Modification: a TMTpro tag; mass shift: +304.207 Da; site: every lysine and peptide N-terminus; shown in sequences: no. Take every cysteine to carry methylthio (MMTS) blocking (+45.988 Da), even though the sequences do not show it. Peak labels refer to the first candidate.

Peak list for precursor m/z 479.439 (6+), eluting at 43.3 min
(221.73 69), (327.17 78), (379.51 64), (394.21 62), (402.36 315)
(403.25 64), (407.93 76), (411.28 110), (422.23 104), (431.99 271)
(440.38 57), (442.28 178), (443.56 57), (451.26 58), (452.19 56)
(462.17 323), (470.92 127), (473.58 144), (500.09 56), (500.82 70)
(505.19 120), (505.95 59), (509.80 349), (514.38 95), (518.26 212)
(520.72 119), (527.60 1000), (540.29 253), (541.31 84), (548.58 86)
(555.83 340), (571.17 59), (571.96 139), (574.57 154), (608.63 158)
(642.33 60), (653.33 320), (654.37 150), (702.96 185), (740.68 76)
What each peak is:
* 221.73 = b1++
* 327.17 = y5++
* 394.21 = y3-NH3
* 402.36 = b4++
* 411.28 = y3
* 442.28 = b1
* 514.38 = b6++
* 527.60 = y11+++
* 540.29 = y4
* 541.31 = y4 isotope
* 574.57 = y10++
* 653.33 = y5
* 654.37 = y5 isotope
* 702.96 = b13+++
Interpretation: HFVDSHHQKPVNAIIEHVR
Confidence: 99%
PTMs: only the fixed ones
Elemental formula: C117[13C]14H205N35[15N]4O33
Monoisotopic mass: 2870.5913 Da
Matched intensity: 48%
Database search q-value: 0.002
Protein match: Staphylococcal nuclease domain-containing protein 1 (SND1, Q7KZF4)
Precursor neutral mass: 2870.590 Da
Residues the ladder does not order: F2-D4, S5-H6, H7-Q8, P10-A13, H17-R19

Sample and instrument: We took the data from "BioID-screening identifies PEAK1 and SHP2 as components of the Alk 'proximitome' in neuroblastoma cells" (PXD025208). Derived from Homo sapiens. Conditions of this sample: strain: neuroblastoma cell line expressing inducible ALK-BirA*; material: cells; extract: streptavidin pull-down of biotinylated proteins. Digestion was done with trypsin. Instrument = Orbitrap Fusion Lumos; fragmentation = CID. Fragment tolerance: 0.5 m/z.